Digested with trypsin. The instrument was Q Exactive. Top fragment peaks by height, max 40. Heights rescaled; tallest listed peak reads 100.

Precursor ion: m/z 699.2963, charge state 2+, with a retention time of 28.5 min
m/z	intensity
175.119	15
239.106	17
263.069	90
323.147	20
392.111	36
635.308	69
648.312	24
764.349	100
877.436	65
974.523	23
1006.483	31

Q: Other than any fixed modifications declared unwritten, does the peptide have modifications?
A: Yes: oxidation on M1.

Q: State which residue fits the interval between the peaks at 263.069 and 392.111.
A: The gap amounts to 129.042; the matching residue is glutamate (E) at residue mass 129.043.

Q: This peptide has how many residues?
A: The peptide has 12 residues.

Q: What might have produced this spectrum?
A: M(+15.99)DEELETSGNTR (99%)

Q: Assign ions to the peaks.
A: 175.119 -> y1, 263.069 -> b2, 392.111 -> b3, 635.308 -> y6, 764.349 -> y7, 877.436 -> y8, 1006.483 -> y9

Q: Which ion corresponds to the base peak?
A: Identity of m/z 764.349: y7 - the last 7 residues (ETSGNTR), charge 1+.

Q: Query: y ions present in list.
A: y1, y6, y7, y8 and y9.

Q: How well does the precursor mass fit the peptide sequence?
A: The deviation from the calculated m/z of 699.2961 is +0.3 ppm.